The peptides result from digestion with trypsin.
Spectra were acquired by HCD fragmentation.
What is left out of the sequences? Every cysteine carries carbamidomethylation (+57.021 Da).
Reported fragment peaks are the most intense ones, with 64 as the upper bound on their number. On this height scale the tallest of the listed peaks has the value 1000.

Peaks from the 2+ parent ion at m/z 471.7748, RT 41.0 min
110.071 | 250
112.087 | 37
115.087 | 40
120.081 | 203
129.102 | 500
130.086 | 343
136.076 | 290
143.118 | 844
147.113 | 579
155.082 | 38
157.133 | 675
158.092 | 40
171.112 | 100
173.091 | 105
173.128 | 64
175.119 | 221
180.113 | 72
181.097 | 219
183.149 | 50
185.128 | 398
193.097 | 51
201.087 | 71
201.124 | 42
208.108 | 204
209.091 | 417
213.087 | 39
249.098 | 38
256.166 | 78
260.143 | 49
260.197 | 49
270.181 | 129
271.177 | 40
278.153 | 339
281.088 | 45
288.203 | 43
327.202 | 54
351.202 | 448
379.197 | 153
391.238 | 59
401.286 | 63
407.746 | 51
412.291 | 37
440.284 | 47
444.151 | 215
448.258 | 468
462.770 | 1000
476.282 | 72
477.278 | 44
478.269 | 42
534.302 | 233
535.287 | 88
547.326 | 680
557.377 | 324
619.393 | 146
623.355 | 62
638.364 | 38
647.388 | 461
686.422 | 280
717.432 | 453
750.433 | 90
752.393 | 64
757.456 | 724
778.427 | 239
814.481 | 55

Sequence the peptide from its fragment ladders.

The precursor at m/z 471.7748, charge 2+, has a neutral mass of 941.535 Da.

From the C-terminus, the y series, with water plus one proton (19.018) as its origin:
y1 147.113: +128.095 = K
y2 278.153: +131.040 = M
y3 391.238: +113.085 = L/I
y4 448.258: +57.020 = G
y5 547.326: +99.068 = V
y7 717.432: +170.106 = a gap consistent with A + V, or G + L/I
y8 814.481: +97.049 = P
Gap between the last y ion and the whole peptide (MH+): 128.06 = Q

So far the sequence reads QP{170.106}VGLMK, with masses in place of the unread parts. Read L as L or I.

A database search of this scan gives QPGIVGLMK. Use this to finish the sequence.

- GI: calculated 170.106, observed 170.106
Its calculated mass is 941.537 Da, and the precursor gives 941.535.

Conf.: 0.99
Peaks accounted for: 129.102 y1-H2O | 130.086 y1-NH3 | 143.118 GI-CO internal | 147.113 y1 | 155.082 PG internal | 171.112 GI internal | 208.108 b2-H2O | 209.091 b2-NH3 | 260.143 y2-H2O | 270.181 GIV internal | 278.153 y2 | 327.202 GIVG internal | 379.197 b4-NH3 | 391.238 y3 | 407.746 y8++ | 448.258 y4 | 462.770 precursor-H2O++ | 477.278 b5-H2O | 478.269 b5-NH3 | 534.302 b6-H2O | 535.287 b6-NH3 | 547.326 y5 | 647.388 b7-H2O | 717.432 y7 | 778.427 b8-H2O | 814.481 y8
Another precursor seems to contribute: ALAEGVLLR [z=2] - 175.119 y1 | 185.128 b2 | 256.166 b3 | 288.203 y2 | 401.286 y3 | 557.377 y5 | 686.422 y6 | 757.456 y7